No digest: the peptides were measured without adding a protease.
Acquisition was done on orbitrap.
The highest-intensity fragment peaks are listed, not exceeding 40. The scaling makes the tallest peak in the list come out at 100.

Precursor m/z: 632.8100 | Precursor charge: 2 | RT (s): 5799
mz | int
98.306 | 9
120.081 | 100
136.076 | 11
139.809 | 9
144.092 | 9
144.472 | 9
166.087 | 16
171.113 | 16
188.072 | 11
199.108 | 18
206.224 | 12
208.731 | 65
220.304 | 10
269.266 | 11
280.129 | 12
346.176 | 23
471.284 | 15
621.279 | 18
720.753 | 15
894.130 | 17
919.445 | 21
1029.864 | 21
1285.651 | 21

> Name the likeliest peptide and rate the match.
TPFLGQHGFNF
Confidence: 99%

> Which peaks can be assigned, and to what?
Imm-F	120.081
y_1	166.087
a_2	171.113
b_2	199.108
y_2	280.129
b_3	346.176
y_5	621.279
y_8	919.445

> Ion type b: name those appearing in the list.
b2 and b3.